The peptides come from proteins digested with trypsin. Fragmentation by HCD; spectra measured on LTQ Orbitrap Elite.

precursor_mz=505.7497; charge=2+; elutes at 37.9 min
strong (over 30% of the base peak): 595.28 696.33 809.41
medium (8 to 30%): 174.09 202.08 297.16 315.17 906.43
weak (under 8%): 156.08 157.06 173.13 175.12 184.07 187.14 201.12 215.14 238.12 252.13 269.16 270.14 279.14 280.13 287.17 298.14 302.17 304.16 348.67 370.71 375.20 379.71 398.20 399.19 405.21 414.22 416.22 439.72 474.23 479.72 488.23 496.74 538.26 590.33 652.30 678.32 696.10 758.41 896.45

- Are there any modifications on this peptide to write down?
  Nope.

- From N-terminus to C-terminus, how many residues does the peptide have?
  9 residues.

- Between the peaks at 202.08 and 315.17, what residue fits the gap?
  Peak-to-peak difference 113.09; matches leucine or isoleucine (L/I), residue mass 113.08.

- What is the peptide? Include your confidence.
  NSITGYAER
ID confidence: 0.99

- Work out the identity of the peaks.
  173.13: int. SI-CO
174.09: a2
175.12: y1
184.07: b2-H2O
187.14: int. IT-CO
201.12: int. SI
202.08: b2
215.14: int. IT
287.17: a3
297.16: b3-H2O
302.17: int. SIT
304.16: y2
315.17: b3
348.67: y6++
375.20: y3
398.20: b4-H2O
399.19: b4-NH3
405.21: y7++
416.22: b4
439.72: y8-H2O++
496.74: prec-H2O++
538.26: y4
595.28: y5
678.32: y6-H2O
696.33: y6
809.41: y7
896.45: y8